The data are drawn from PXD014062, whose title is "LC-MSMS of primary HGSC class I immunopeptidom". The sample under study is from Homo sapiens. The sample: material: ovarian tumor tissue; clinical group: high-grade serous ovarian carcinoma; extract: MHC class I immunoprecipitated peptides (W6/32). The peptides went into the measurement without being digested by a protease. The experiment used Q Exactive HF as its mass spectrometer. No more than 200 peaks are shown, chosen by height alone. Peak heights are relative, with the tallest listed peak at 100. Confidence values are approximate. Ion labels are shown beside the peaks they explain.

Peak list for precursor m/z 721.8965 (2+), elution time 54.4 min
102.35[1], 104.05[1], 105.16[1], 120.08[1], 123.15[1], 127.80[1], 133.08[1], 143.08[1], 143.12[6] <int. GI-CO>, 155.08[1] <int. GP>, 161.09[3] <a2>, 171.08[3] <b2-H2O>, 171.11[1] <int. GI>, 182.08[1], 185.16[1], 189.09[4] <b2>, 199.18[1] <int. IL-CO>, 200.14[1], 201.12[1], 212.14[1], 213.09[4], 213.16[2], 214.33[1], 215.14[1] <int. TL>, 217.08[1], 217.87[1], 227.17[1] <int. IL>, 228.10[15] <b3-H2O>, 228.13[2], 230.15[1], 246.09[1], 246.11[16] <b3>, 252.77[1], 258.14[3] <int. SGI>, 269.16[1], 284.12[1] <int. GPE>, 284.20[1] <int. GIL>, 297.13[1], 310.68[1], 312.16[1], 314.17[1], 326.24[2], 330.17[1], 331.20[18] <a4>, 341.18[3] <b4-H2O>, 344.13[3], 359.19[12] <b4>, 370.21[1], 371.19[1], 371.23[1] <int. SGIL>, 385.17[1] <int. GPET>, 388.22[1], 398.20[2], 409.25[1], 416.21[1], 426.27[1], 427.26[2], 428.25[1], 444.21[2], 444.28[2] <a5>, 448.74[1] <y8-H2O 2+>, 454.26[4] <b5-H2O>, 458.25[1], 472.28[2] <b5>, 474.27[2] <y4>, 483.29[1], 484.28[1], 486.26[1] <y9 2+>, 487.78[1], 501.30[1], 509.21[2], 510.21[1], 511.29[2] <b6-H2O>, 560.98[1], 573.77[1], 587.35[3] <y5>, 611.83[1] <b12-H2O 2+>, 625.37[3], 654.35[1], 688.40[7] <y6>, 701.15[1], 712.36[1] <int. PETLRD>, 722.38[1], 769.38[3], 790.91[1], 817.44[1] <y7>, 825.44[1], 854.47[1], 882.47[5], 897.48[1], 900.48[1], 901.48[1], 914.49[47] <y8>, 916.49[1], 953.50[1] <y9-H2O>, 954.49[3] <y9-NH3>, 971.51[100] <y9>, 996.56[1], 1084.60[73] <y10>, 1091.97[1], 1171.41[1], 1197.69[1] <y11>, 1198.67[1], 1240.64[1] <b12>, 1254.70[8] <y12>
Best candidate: TSGILGPETLRDLA
Confidence: 99%
Modifications: none | Formula: C62H107N17O22 | Calculated mass: 1441.7777 Da | Explained intensity: 85% | Taxon: Homo sapiens | Precursor neutral mass: 1441.778 Da | Order not fixed by the main ion series: T1-S2, R11-D12, L13-A14